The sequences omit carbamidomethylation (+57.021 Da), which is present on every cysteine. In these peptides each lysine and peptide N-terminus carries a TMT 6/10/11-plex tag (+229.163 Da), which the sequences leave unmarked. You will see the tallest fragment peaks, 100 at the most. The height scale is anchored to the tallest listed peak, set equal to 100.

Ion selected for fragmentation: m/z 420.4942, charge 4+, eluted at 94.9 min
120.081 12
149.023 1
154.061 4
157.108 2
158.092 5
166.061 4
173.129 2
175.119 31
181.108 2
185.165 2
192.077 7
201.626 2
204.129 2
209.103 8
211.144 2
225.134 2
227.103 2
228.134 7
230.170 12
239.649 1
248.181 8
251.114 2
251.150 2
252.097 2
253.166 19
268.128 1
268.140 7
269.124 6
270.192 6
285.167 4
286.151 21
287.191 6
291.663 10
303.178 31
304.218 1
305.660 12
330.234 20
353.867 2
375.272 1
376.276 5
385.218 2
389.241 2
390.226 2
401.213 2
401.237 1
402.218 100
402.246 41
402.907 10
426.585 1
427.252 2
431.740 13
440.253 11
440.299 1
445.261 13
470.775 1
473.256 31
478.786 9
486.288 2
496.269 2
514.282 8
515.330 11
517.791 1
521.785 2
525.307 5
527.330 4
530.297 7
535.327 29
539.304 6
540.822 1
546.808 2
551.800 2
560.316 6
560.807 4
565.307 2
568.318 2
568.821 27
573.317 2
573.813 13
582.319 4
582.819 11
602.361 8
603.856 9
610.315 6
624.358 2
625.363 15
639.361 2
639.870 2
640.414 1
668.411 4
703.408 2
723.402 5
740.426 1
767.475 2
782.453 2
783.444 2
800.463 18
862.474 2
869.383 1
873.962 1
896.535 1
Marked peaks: 157.108 (y1-H2O), 158.092 (y1-NH3), 175.119 (y1), 181.108 (AH-CO internal), 201.626 (y3++), 209.103 (AH internal), 228.134 (VQ internal), 230.170 (whole tag), 251.150 (HL internal), 270.192 (LR internal), 285.167 (y2-H2O), 286.151 (y2-NH3), 287.191 (b1), 303.178 (y2), 305.660 (b4++), 385.218 (y3-NH3), 401.237 (TSLV internal), 402.218 (b2), 402.246 (y3), 402.907 (y10+++), 431.740 (b6-NH3++), 440.253 (b6++), 445.261 (a3), 473.256 (b3), 478.786 (y8++), 515.330 (y4), 530.297 (b8-H2O++), 535.327 (y9++), 539.304 (b8++), 573.813 (b9-H2O++), 582.319 (a4), 582.819 (b9++), 602.361 (y5), 603.856 (y10++), 610.315 (b4), 639.361 (b10++), 703.408 (y6), 723.402 (b5), 782.453 (y7-H2O), 800.463 (y7), 862.474 (b6-NH3)
Top hit: GDAHLRPTSLVQR
Confidence in the match: 0.99
Mass error: -0.0 ppm; Share of listed intensity explained: 68%; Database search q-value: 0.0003; Protein: 182 kDa tankyrase-1-binding protein (TNKS1BP1, Q9C0C2); Protein positions: 414-426; Taxon: Homo sapiens; Stretches of unproven order: none

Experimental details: The biological material was derived from Homo sapiens. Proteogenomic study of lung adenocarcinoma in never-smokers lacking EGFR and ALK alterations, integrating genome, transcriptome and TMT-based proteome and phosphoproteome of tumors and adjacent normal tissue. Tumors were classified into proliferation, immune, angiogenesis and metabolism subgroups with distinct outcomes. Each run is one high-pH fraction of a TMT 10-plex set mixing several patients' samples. Conditions of this sample: material: lung tissue; clinical group: never-smoker lung adenocarcinoma without EGFR or ALK alteration; extract: tryptic peptides, high-pH reversed-phase fraction, global proteome; fraction: 14. Enzyme used for proteolysis: trypsin. For these measurements the instrument was Q Exactive and fragmentation was done by HCD.